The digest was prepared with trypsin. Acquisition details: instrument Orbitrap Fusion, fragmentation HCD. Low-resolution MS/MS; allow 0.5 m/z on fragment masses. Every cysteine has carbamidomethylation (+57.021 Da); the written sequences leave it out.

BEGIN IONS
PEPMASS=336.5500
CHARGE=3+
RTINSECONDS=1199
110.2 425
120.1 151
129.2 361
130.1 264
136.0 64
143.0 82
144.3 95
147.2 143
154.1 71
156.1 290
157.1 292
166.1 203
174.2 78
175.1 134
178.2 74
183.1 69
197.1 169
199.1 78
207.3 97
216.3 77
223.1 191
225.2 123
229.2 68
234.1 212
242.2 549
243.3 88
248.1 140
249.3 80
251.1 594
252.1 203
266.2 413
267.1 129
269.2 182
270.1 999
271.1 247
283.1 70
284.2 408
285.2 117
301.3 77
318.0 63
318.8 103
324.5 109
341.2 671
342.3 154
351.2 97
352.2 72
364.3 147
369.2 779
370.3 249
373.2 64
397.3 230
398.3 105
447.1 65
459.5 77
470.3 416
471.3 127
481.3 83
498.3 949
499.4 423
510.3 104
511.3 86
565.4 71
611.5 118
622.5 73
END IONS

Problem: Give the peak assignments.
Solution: {"147.2": "y1+ +K", "284.2": "y2+ +H", "397.3": "y3+ +L", "199.1": "y3++", "510.3": "y4+ +I", "270.1": "b2+ +RI", "369.2": "b3+ +V", "498.3": "b4+ +E", "611.5": "b5+ +I", "266.2": "y2-H2O+", "129.2": "a1+", "242.2": "a2+", "341.2": "a3+", "110.2": "H immonium", "370.3": "b3+ M+1", "499.4": "b4+ M+1"}

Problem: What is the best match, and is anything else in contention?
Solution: RIVEILHK
P(correct): 0.99
Alternative assignments: none